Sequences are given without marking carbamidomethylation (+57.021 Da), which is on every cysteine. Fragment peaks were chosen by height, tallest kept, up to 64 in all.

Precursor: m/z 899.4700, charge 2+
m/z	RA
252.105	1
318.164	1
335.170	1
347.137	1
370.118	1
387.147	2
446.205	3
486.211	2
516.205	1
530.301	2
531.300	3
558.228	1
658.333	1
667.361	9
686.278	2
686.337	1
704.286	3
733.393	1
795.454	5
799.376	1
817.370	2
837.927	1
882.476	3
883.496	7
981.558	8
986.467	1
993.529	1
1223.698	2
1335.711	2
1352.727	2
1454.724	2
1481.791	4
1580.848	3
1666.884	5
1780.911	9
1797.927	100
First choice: MSVQEEIVSKHNQLR, very strong
PTMs: none
Calculated mass: 1796.9203 Da
Error: +2.9 ppm
Intensity explained: 77%
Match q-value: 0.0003
Taxon: Mus musculus
Observed mass: 1796.925 Da
Residues the ladder does not order: S2-Q4, N12-R15
Ions assigned: 530.30 y4 | 667.36 y5 | 795.45 y6 | 882.48 y7 | 981.56 y8 | 1223.70 y10 | 1352.73 y11 | 1666.88 y14 | 446.21 b4 | 704.29 b6 | 817.37 b7 | 1335.71 y11-NH3 | 558.23 b5-NH3 | 686.28 b6-H2O | 799.38 b7-H2O | 1797.93 p | 387.15 internal QEE

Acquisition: The biological material was derived from Mus musculus. Experimental condition: material: sperm from caudal epididymis; time: 8 weeks old; multiplexed genotypes: Tmem232 knockout and wild type. Protein digestion was performed with trypsin. MS/MS acquired on timsTOF Pro. Charge deconvolution was applied to those fragments whose charge was readable.